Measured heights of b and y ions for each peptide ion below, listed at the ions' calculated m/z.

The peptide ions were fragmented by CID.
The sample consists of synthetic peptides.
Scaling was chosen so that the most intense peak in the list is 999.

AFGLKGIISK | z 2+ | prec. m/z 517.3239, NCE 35
147.113/20 = y1
219.113/160 = b2
234.145/350 = y2
276.134/420 = b3
287.671/20 = b6++
323.218/30 = y6++
344.213/40 = b7++
347.229/200 = y3
379.760/30 = y7++
389.218/130 = b4
408.271/999 = y8++
444.271/30 = b9++
460.313/50 = y4
481.805/609 = y9++
574.335/40 = b6
645.429/589 = y6
687.419/230 = b7
758.513/130 = y7
800.503/609 = b8
815.535/899 = y8
887.535/260 = b9

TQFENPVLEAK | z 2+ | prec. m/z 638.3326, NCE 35
218.150/40 = y2
230.114/190 = b2
347.193/50 = y3
377.182/70 = b3
460.277/60 = y4
506.225/60 = b4
523.779/20 = y9++
587.809/20 = y10++
620.267/150 = b5
656.398/130 = y6
770.441/180 = y7
816.389/30 = b7
899.483/230 = y8
929.473/60 = b8
1046.552/999 = y9
1058.515/90 = b9
1129.552/30 = b10

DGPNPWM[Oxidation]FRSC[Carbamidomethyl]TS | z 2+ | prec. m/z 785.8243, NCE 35
270.108/10 = b3
367.128/60 = y3
384.151/90 = b4
454.160/20 = y4
481.204/30 = b5
545.726/20 = y8++
559.248/20 = b9++
594.252/330 = y9++
602.764/30 = b10++
610.261/210 = y5
651.274/70 = y10++
667.283/120 = b6
682.779/140 = b11++
699.800/400 = y11++
728.311/330 = y12++
733.303/549 = b12++
757.330/999 = y6
814.319/110 = b7
904.365/240 = y7
961.387/100 = b8
1090.444/100 = y8
1117.488/110 = b9
1187.497/789 = y9
1204.520/40 = b10
1301.540/20 = y10
1364.551/20 = b11

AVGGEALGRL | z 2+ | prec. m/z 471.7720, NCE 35
171.113/220 = b2
228.134/60 = b3
285.156/40 = b4
329.698/10 = y6++
358.208/10 = y7++
386.719/260 = y8++
406.225/529 = b9++
414.198/220 = b5
436.253/90 = y9++
458.309/380 = y4
485.235/140 = b6
529.346/440 = y5
658.388/100 = y6
715.410/90 = y7
772.431/999 = y8
811.442/200 = b9

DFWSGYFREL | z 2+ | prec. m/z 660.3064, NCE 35
261.145/34 = y2
263.103/157 = b2
417.246/146 = y3
436.219/22 = y7++
449.182/247 = b3
529.259/382 = y8++
530.238/999 = b8++
536.214/146 = b4
564.314/258 = y4
593.235/67 = b5
594.759/528 = b9++
602.793/67 = y9++
727.377/112 = y5
756.299/112 = b6
784.399/225 = y6
871.431/314 = y7
903.367/79 = b7
1057.510/67 = y8
1059.468/146 = b8
1188.511/34 = b9

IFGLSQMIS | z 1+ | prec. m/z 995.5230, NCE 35
478.233/10 = y4
565.265/20 = y5
646.356/120 = b6
735.371/30 = y7
777.396/390 = b7
882.439/10 = y8
890.480/999 = b8

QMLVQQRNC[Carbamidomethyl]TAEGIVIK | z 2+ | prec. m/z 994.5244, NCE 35
359.265/132 = y3
373.190/38 = b3
472.349/38 = y4
495.768/38 = y9++
529.371/264 = y5
579.779/19 = b9++
630.840/57 = y11++
658.413/113 = y6
694.869/113 = y12++
728.376/19 = b6
729.451/94 = y7
730.343/75 = b12++
758.899/283 = y13++
808.433/94 = y14++
815.395/151 = b14++
830.498/75 = y8
864.975/170 = y15++
884.477/75 = b7
921.472/94 = b16++
930.495/999 = y16++
1104.572/57 = y10
1158.551/113 = b9
1259.598/132 = b10
1260.673/113 = y11
1330.635/151 = b11
1388.731/38 = y12
1459.678/320 = b12
1516.699/113 = b13
1615.858/38 = y14
1629.784/245 = b14
1728.943/226 = y15
1841.936/19 = b16

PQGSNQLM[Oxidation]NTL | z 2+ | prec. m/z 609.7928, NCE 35
233.150/250 = y2
283.140/167 = b3
347.193/416 = y3
370.172/167 = b4
484.215/250 = b5
494.228/999 = y4
725.358/999 = b7
735.371/167 = y6
849.413/167 = y7
872.393/999 = b8
986.436/500 = b9
1087.484/167 = b10

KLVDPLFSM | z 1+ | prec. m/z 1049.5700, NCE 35
341.255/20 = b3
384.159/50 = y3
456.282/450 = b4
594.296/999 = y5
666.419/220 = b6
709.323/120 = y6
808.391/30 = y7
813.487/829 = b7
900.519/589 = b8
921.475/50 = y8

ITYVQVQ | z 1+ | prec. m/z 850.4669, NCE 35
374.203/70 = y3
378.202/30 = b3
473.272/40 = y4
477.271/100 = b4
605.329/320 = b5
636.335/120 = y5
704.398/999 = b6

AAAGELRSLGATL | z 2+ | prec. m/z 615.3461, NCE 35
214.119/20 = b3
233.150/240 = y2
304.187/40 = y3
361.208/90 = y4
400.183/60 = b5
415.758/10 = y8++
435.246/30 = b9++
463.756/40 = b10++
474.292/60 = y5
480.280/20 = y9++
499.275/180 = b11++
508.790/60 = y10++
513.267/140 = b6
544.309/260 = y11++
549.799/999 = b12++
561.324/160 = y6
579.828/80 = y12++
669.368/170 = b7
717.425/200 = y7
756.400/90 = b8
830.509/190 = y8
869.484/649 = b9
926.505/230 = b10
959.552/40 = y9
997.543/679 = b11
1016.573/70 = y10
1087.611/40 = y11
1098.590/30 = b12

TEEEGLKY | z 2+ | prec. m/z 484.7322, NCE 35
182.081/789 = y1
231.098/420 = b2
240.644/30 = y4++
310.176/340 = y2
360.140/90 = b3
369.687/20 = y6++
394.195/170 = b7++
423.260/30 = y3
434.208/10 = y7++
546.204/20 = b5
609.324/200 = y5
659.288/350 = b6
738.367/999 = y6
787.383/799 = b7
867.409/40 = y7

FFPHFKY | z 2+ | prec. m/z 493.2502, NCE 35
182.081/60 = y1
295.144/260 = b2
297.655/20 = y4++
310.176/20 = y2
346.182/380 = y5++
402.713/50 = b6++
419.716/30 = y6++
457.245/60 = y3
529.256/30 = b4
594.303/30 = y4
676.324/30 = b5
691.356/999 = y5
804.419/90 = b6
838.425/10 = y6